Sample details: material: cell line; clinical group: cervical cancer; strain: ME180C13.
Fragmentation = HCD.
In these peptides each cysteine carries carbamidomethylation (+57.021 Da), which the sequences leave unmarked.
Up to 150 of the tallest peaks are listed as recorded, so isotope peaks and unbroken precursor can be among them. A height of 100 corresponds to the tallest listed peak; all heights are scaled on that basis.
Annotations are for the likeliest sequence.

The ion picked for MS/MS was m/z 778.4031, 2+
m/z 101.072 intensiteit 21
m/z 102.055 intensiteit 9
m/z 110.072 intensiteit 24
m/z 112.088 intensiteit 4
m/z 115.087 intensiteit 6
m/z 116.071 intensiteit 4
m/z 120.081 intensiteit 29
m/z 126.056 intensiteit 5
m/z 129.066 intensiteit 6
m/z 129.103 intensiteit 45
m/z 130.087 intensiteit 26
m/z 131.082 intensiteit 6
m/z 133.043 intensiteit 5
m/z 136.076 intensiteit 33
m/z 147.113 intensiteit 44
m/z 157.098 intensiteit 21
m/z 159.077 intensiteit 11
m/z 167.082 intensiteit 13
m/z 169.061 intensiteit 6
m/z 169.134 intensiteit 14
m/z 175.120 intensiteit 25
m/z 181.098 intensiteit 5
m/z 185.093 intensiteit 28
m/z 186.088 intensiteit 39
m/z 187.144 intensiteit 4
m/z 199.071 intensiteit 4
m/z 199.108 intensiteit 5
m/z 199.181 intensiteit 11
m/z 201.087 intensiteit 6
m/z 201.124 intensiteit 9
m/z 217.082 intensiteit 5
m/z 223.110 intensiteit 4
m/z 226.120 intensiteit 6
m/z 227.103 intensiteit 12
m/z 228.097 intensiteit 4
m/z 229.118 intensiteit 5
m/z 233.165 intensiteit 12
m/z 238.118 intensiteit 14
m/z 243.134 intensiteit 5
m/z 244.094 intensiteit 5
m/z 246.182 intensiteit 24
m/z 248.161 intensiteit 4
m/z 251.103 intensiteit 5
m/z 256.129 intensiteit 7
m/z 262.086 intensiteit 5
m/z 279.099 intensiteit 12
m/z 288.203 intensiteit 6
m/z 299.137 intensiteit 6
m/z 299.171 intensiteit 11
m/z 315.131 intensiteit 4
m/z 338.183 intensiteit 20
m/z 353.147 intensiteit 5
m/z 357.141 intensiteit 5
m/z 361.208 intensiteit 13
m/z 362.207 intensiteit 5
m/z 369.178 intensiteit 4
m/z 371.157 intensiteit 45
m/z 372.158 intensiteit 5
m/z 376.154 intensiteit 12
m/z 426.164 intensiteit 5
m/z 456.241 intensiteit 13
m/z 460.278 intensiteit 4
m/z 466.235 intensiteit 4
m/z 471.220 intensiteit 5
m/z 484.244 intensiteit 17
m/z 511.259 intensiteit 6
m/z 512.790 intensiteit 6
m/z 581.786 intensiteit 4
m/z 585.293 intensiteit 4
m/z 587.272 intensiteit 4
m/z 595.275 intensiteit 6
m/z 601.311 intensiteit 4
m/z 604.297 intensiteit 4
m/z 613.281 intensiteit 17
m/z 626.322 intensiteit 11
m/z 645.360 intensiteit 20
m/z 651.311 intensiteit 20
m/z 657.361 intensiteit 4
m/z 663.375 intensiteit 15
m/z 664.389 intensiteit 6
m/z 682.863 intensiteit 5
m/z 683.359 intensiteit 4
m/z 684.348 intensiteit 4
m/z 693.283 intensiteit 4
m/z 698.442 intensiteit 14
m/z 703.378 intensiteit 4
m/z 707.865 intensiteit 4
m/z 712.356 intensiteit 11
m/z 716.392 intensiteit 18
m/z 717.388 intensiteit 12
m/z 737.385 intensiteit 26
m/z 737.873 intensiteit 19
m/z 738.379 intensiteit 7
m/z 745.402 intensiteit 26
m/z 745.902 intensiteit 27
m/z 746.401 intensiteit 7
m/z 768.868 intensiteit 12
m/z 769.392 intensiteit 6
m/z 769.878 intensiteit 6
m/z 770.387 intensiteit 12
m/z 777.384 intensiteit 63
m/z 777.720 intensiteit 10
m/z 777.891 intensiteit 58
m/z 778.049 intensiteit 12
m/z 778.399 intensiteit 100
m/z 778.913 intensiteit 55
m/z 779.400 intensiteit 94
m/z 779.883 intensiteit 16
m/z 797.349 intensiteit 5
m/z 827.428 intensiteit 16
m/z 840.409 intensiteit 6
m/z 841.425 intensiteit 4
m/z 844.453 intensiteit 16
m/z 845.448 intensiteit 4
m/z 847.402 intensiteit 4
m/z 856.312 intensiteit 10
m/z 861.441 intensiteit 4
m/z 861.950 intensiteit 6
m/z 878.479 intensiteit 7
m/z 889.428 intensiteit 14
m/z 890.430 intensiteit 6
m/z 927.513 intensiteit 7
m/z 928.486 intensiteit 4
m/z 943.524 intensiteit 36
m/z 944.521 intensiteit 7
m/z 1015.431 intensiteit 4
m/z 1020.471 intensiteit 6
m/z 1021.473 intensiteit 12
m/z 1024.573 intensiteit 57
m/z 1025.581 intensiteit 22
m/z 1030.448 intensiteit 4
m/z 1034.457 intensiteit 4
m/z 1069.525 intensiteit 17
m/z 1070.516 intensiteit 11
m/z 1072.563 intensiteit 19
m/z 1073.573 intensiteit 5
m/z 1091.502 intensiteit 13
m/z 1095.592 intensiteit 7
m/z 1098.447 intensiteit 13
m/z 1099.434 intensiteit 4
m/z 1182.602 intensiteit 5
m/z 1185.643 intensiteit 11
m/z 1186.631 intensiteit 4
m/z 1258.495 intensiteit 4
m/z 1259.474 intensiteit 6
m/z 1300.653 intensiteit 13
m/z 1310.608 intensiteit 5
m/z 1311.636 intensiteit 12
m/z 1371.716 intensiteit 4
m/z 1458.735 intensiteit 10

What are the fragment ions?
- 147.113: y(1)
- 246.182: y(2)
- 361.208: y(3)
- 460.278: y(4)
- 645.360: y(6)
- 716.392: y(7)
- 844.453: y(8)
- 943.524: y(9)
- 1072.563: y(10)
- 1185.643: y(11)
- 1300.653: y(12)
- 1371.716: y(13)
- 1458.735: y(14)
- 185.093: b(2)
- 256.129: b(3)
- 371.157: b(4)
- 484.244: b(5)
- 613.281: b(6)
- 712.356: b(7)
- 840.409: b(8)
- 1310.608: b(13)
- 129.103: y(1)-H2O
- 130.087: y(1)-NH3
- 827.428: y(8)-NH3
- 167.082: b(2)-H2O
- 238.118: b(3)-H2O
- 353.147: b(4)-H2O
- 466.235: b(5)-H2O
- 595.275: b(6)-H2O
- 157.098: a(2)
- 769.392: p-H2O^2+
- 778.399: p^2+
- 299.171: internal VQA
- 101.072: imm Q
- 102.055: imm E
- 372.158: b(4) isotope
- 845.448: y(8) isotope
- 944.521: y(9) isotope
- 1073.573: y(10) isotope

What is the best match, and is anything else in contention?
1. PSADLEVQAGQVN(+0.98)VK, 99%

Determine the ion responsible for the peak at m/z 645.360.
m/z 645.360 is identified as y(6), representing the last 6 residues (GQVNVK), charge 1+.